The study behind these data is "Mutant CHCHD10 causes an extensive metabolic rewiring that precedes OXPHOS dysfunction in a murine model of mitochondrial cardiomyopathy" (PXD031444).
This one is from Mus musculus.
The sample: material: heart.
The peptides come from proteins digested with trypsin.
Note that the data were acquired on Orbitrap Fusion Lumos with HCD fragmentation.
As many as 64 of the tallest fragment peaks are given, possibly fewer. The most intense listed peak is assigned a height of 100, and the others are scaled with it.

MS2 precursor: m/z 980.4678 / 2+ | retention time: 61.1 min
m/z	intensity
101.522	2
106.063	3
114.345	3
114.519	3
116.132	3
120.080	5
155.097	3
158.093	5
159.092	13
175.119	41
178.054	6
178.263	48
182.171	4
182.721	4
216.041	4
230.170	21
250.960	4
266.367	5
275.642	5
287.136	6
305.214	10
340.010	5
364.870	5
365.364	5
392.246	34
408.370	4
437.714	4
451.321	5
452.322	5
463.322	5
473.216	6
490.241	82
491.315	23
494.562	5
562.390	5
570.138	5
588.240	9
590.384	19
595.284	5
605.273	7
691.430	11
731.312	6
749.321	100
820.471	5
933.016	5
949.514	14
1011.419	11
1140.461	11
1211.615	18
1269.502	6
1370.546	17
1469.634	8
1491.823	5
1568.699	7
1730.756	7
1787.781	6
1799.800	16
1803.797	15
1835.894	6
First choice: [+304.2071]-SVVTEEFN[+0.9840]GSDWER
Match confidence: 99%
Also possible: none in contention
Modifications: a TMTpro tag on the N-terminus and deamidation on N8 | Chemical formula: C79[13C]7H127N19[15N]2O31 | Precursor mass error: +1.4 ppm | Matched intensity: 67% | Bond coverage: 10 of 13 | Protein match: Centromere protein V (Cenpv, Q9CXS4) | Position in protein: 225-238 | Species: Mus musculus | Neutral mass: 1958.921 Da
Peak assignments:
749.32 y6
490.24 y3
175.12 y1
392.25 b1
491.32 b2
590.38 b3
1211.62 b8
1370.55 y11
949.51 b6
159.09 imm. W
1011.42 y8
1140.46 y9
691.43 b4
305.21 tag ion
588.24 y4-NH3
1568.70 y13
605.27 y4
1269.50 y10
287.14 y2-NH3
473.22 y3-NH3
731.31 y6-H2O
820.47 b5
463.32 a2
158.09 y1-NH3
562.39 a3
120.08 imm. F